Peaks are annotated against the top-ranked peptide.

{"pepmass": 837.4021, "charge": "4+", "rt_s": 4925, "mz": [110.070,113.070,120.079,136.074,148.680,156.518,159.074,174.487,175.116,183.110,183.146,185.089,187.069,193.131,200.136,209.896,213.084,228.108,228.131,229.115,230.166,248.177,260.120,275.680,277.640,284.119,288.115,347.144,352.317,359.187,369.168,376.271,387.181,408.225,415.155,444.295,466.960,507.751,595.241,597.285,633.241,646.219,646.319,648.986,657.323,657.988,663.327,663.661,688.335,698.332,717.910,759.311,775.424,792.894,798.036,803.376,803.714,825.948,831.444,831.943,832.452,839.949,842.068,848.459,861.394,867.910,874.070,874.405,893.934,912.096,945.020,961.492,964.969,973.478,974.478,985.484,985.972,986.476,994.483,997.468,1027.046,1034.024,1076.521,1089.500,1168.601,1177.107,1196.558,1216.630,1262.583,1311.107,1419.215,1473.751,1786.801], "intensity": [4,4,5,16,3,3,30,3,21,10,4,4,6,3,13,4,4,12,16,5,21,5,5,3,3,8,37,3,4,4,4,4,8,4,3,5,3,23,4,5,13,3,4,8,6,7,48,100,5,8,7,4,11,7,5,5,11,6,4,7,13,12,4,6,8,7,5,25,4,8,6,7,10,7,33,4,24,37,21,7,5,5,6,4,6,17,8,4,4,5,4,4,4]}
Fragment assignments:
- 120.08: immonium F
- 136.07: immonium Y
- 159.07: b2
- 175.12: y1
- 260.12: a3
- 284.12: internal PDA
- 288.12: b3
- 359.19: a4
- 369.17: b4-18
- 387.18: b4
- 597.29: b6-17
- 633.24: internal PDAYAD
- 663.33: y16^3
- 663.66: y16^3 isotope
- 698.33: y6
- 803.38: y20^3
- 803.71: y20^3 isotope
- 861.39: y7
- 867.91: y14^2
- 874.07: y22^3
- 974.48: y8
- 985.48: y16-18^2
- 985.97: y16-17^2
- 986.48: y16-17^2 isotope
- 994.48: y16^2
- 1089.50: y9
Interpretation: TGEVLNIPDAYADPRFNREVDLYTGYTTR (very likely, 90%)
Precursor mass error: -14.1 ppm
Bonds covered: 12 of 28
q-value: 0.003
Observed mass: 3345.579 Da

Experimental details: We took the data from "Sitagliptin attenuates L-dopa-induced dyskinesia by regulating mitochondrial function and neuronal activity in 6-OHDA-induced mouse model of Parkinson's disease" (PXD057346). The sample material stems from Mus musculus. Sample conditions: run type: fraction series; material: striatum; mixed conditions: vehicle + L-dopa and sitagliptin + L-dopa; fraction: fraction 11. Digestion enzyme: trypsin. Spectra were recorded on Orbitrap Exploris 240 using HCD fragmentation.